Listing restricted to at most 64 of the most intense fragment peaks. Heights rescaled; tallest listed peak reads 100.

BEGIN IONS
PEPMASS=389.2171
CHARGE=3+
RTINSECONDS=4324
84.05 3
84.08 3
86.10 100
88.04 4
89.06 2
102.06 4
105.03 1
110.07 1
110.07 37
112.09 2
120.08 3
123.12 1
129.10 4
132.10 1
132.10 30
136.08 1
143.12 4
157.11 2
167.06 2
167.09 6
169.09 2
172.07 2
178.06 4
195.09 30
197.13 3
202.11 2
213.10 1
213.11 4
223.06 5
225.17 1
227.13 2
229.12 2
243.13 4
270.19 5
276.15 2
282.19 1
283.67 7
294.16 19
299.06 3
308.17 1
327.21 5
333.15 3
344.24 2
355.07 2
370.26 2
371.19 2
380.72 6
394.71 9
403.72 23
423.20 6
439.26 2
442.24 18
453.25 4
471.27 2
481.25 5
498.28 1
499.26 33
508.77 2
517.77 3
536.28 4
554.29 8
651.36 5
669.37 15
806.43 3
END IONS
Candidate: RLGDGLGHVEL
P(correct): 0.99
Other possibilities: nothing close
Formula: C50H84N16O16 | Precursor error: +3.7 ppm | Protein: Contactin-associated protein 1 (CNTNAP1, P78357) | Protein positions: 402-412 | Organism: Homo sapiens | Stretches of unproven order: R1-L2
Interpreted peaks: {"Imm-E-H2O": 84.05, "Imm-L/I": 86.10, "Imm-D": 88.04, "Imm-E": 102.06, "Imm-H": 110.07, "Imm-R-NH3": 112.09, "y1+": 132.10, "internal GH-CO": 167.09, "internal GH": 195.09, "internal VE": 229.12, "y2-H2O+": 243.13, "b2+": 270.19, "internal GHV": 294.16, "internal LGH": 308.17, "b3+": 327.21, "b8-H2O++": 394.71, "b8++": 403.72, "internal GHVE": 423.20, "b4+": 442.24, "b9++": 453.25, "a5+": 471.27, "b5-H2O+": 481.25, "b5+": 499.26, "b10-H2O++": 508.77, "b10++": 517.77, "y5-H2O+": 536.28, "y5+": 554.29, "b7-H2O+": 651.36, "b7+": 669.37, "b8+": 806.43}

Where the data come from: The biological material was derived from Homo sapiens. Experimental condition: strain: HAP1; material: cultured cells; extract: HLA class I immunopeptides (W6/32 immunoprecipitation). No protease digestion was performed before the peptides were measured. Recorded with HCD fragmentation (instrument: Q Exactive HF).